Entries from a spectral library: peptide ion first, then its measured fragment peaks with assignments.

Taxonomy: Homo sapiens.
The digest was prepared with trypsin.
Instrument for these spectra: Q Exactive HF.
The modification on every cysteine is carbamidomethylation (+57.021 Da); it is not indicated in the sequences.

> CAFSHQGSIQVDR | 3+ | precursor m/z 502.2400
- 101.07:44 "immonium Q"
- 102.00:15
- 102.06:12
- 110.07:75 "immonium H"
- 113.07:23
- 120.08:28 "immonium F"
- 127.09:11
- 129.10:33
- 133.04:53 "a1"
- 136.08:22
- 141.07:24
- 144.01:11
- 147.11:23
- 175.12:86 "y1"
- 187.05:25
- 187.11:96 "internal VD-CO"
- 197.10:12 "internal SH-CO"
- 204.08:100 "a2"
- 213.09:17
- 215.10:13 "internal VD"
- 225.10:30 "internal SH"
- 232.07:29 "b2"
- 257.12:22
- 266.12:14 "internal HQ"
- 268.13:14
- 273.12:17 "y2-NH3"
- 333.19:12
- 389.22:25 "y3"
- 500.24:25 "y4-NH3"
- 517.27:42 "y4"
- 520.27:22 "y9^2+"
- 577.26:11
- 630.36:17 "y5"
- 637.31:14 "y11^2+"
- 645.38:12
- 690.35:12
- 717.39:17 "y6"
- 774.41:82 "y7"
- 885.44:25 "y8-NH3"
- 902.47:47 "y8"
How sure: probable

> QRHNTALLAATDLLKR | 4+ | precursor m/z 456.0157
- 103.08:20
- 120.08:36
- 129.10:78
- 130.09:15
- 131.85:18
- 136.08:24
- 143.12:31
- 147.11:21
- 155.12:37
- 156.15:16
- 160.14:17
- 175.12:68 "y1"
- 185.13:20
- 199.14:20
- 199.18:36
- 203.12:32
- 236.86:19
- 243.16:20
- 258.14:35
- 275.17:20
- 300.86:17
- 310.16:19 "b5-H2O^2+"
- 319.16:38 "b5^2+"
- 335.06:17
- 345.67:30 "b6-H2O^2+"
- 354.68:37 "b6^2+"
- 411.22:33 "b7^2+"
- 435.26:21 "y8-H2O^2+"
- 458.90:19
- 485.31:100
- 500.81:19 "y9^2+"
- 529.38:27 "y4"
- 542.57:17
- 592.28:20
- 644.41:39 "y5"
- 654.25:32
- 783.29:22
- 816.50:34 "y7"
- 887.52:27 "y8"
How sure: confident

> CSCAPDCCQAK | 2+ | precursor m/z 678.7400
- 117.28:3
- 129.07:4
- 129.10:18 "y1-H2O"
- 130.09:5 "y1-NH3"
- 133.04:56 "a1"
- 134.63:3
- 147.11:6 "y1"
- 157.06:15
- 161.04:3
- 175.05:4
- 175.12:17
- 204.08:11 "internal CA-CO"
- 213.09:3 "internal PD"
- 220.07:22 "a2"
- 230.06:3 "b2-H2O"
- 232.08:3 "internal CA"
- 248.07:33 "b2"
- 299.08:11
- 317.09:21
- 346.21:5 "y3"
- 360.14:3 "internal CQA"
- 370.12:4
- 373.06:3
- 373.11:3
- 388.13:15
- 390.09:25 "b3-H2O"
- 408.10:36 "b3"
- 439.68:13 "y7^2+"
- 550.17:4
- 573.32:19
- 615.30:5
- 660.36:5
- 661.20:4
- 666.27:24 "y5"
- 732.23:5
- 750.25:3
- 781.29:4 "y6"
- 878.35:100 "y7"
- 949.39:30 "y8"
- 1109.41:13 "y9"
How sure: probable

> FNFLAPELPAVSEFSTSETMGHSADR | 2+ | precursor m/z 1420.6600
- 103.06:10
- 120.08:30 "immonium F"
- 169.10:15 "internal AP"
- 175.12:17 "y1"
- 227.10:20 "internal PE"
- 262.12:95 "b2"
- 287.18:10
- 298.14:13 "internal APE"
- 306.02:19
- 333.15:18
- 340.19:38 "internal PEL"
- 375.20:34 "internal NFL"
- 409.19:100 "b3"
- 429.21:10
- 446.24:37 "internal NFLA"
- 448.22:34 "y4"
- 452.23:10
- 477.25:14
- 522.27:11 "b4"
- 548.29:39
- 567.57:9
- 576.28:9 "b5-NH3"
- 593.31:18 "b5"
- 607.34:12 "internal PELPAV"
- 642.29:12 "y6"
- 874.38:35 "y8"
- 915.46:13 "b8-NH3"
- 954.92:49 "y18^2+"
- 1090.45:10 "y10"
- 1124.50:47 "y21^2+"
- 1278.53:14 "y12"
- 1425.59:14 "y13"
- 1554.64:12 "y14"
- 1641.68:64 "y15"
- 1740.71:13
- 1908.85:87 "y18"
- 1909.81:15
- 2247.99:33 "y21"
- 2337.88:17
- 2894.96:12
How sure: confident

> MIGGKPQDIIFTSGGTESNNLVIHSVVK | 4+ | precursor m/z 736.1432
- 102.06:5 "immonium E"
- 104.05:19 "immonium M"
- 120.08:52 "immonium F"
- 129.10:36 "y1-H2O"
- 147.11:15 "y1"
- 172.12:32
- 186.12:5 "internal GK"
- 217.14:100 "a2"
- 221.13:8
- 228.13:16 "internal NL"
- 231.11:8
- 233.16:5
- 243.14:9 "internal GGK"
- 245.13:23 "b2"
- 246.18:9 "y2"
- 327.20:9 "internal NLV"
- 341.14:13 "internal PQD"
- 414.21:8 "b8^2+"
- 432.28:16 "y4"
- 454.23:14 "internal PQDI"
- 456.76:7
- 457.28:17
- 569.34:26 "y5"
- 583.28:13
- 668.37:9
- 682.43:25 "y6"
- 696.37:19
- 777.42:11 "y15^2+"
- 781.49:24 "y7"
- 809.45:13
- 820.94:21 "y16^2+"
- 827.40:18 "b8"
- 840.44:15
- 883.96:34
- 894.57:5 "y8"
- 940.50:47 "b9"
- 944.99:12 "y18^2+"
- 1008.61:5 "y9"
- 1053.57:11 "b10"
- 1209.68:13 "y11"
How sure: confident